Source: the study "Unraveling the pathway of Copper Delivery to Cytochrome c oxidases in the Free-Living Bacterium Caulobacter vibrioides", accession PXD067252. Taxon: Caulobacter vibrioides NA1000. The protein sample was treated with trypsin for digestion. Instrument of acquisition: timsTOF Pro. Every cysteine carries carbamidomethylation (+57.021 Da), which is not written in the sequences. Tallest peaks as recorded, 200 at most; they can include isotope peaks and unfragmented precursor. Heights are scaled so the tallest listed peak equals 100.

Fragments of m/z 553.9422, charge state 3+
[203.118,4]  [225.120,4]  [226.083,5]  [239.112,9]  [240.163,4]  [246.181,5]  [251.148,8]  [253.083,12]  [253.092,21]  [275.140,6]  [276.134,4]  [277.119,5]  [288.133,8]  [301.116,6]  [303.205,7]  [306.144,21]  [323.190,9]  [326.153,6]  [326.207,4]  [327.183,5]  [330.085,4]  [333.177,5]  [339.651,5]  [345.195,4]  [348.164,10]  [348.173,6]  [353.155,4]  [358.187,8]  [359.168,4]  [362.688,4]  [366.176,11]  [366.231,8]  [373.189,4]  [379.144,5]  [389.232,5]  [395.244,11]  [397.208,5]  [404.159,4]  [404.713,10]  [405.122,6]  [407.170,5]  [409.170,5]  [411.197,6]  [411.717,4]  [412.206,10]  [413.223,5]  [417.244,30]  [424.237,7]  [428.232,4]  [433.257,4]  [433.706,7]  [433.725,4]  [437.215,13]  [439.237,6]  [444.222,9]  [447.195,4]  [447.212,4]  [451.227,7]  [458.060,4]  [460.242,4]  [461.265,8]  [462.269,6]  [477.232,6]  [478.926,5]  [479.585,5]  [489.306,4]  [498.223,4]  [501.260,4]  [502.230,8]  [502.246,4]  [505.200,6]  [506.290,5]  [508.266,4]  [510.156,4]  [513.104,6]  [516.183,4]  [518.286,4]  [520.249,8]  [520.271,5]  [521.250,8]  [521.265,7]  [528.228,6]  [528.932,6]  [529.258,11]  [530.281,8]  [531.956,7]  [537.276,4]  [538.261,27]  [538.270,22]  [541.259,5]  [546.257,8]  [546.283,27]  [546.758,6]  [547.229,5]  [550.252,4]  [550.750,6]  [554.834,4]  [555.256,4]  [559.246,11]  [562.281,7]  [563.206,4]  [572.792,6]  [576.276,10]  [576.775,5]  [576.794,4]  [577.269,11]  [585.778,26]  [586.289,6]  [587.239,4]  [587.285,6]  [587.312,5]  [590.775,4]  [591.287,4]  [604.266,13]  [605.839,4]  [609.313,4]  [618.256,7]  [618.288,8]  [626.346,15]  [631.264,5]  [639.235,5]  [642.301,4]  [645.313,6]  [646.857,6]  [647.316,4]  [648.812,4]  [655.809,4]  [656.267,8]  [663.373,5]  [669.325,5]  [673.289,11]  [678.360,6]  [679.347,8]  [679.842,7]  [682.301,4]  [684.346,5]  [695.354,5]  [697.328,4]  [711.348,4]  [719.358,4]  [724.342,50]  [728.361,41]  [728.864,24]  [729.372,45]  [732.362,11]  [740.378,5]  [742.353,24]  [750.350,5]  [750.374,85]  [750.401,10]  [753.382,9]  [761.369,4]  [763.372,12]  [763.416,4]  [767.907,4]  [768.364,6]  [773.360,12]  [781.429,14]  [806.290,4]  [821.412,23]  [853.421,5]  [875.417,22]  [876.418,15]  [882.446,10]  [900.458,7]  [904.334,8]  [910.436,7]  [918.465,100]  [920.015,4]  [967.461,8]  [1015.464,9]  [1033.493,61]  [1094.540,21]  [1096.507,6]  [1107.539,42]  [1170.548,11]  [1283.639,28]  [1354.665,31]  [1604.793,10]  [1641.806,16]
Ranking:
* GFTALHDPAGFENGVK (prob. 99%)
Chemical formula: C75H110N20O23
Calculated monoisotopic mass: 1658.8053 Da
Precursor error: -0.3 ppm
Share of listed intensity explained: 43%
Bond coverage: 13 of 15
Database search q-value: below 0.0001
From protein: Carboxymethylenebutenolidase (CCNA_00511, A0A0H3C611)
Location: 70-85
Organism: Caulobacter vibrioides
Observed mass: 1658.805 Da
Order not fixed by the main ion series: G1-F2, V15-K16
Fragment annotation:
y9 918.47
y7 750.37
y10 1033.49
b7-H2O 724.34
y14++ 728.36
y13 1354.67
y4 417.24
y12 1283.64
y5 546.28
y11++ 585.78
y14++ iso1 728.86
b7 742.35
y8 821.41
HD internal 253.09
b3 306.14
ALHD internal 437.22
y11 1170.55
y7-H2O 732.36
LHD internal 366.18
y11-NH3++ 577.27
y5-NH3 529.26
a9 882.45
LH internal 251.15
b3-H2O 288.13
PAGFE internal 502.23
b10 967.46
y9-H2O 900.46
y9-NH3++ 451.23
b9 910.44
y3 303.21
b11-H2O 1096.51
b8-H2O++ 411.20
y2 246.18
y13-NH3++ 669.33
FE internal 277.12
AGF internal 276.13
y14-H2O++ 719.36
b4-H2O 359.17
b6-H2O 609.31
PAGF internal 373.19